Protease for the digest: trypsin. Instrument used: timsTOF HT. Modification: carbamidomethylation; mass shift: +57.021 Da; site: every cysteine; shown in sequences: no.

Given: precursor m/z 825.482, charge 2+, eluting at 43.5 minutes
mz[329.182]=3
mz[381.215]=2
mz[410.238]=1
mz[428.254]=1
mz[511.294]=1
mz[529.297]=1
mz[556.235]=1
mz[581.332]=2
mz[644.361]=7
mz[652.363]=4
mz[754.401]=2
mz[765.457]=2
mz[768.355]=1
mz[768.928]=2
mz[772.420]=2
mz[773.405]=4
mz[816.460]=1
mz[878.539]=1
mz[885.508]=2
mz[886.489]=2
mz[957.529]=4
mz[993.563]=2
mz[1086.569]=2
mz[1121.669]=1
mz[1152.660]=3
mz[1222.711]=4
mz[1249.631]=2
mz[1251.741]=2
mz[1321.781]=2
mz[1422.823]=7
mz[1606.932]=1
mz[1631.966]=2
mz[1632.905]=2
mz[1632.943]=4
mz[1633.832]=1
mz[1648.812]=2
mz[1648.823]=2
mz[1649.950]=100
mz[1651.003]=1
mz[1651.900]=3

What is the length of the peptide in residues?
The peptide is 15 residues long.

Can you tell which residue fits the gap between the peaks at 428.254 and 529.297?
Difference 101.043, in line with threonine (T) (residue mass 101.048).

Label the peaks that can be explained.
[(329.182, "b3"), (381.215, "y3"), (410.238, "b4-H2O"), (428.254, "b4"), (511.294, "b5-H2O"), (529.297, "b5"), (581.332, "y5"), (652.363, "y6"), (754.401, "b7-H2O"), (765.457, "y7"), (768.928, "y14^2"), (772.420, "b7"), (816.460, "parent-H2O^2"), (878.539, "y8"), (885.508, "b8"), (993.563, "y9"), (1121.669, "y10"), (1152.660, "b11-H2O"), (1222.711, "y11"), (1251.741, "b12-H2O"), (1321.781, "y12"), (1422.823, "y13"), (1649.950, "parent")]

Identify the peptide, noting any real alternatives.
1. LNTVTKDILATVYAK [99%]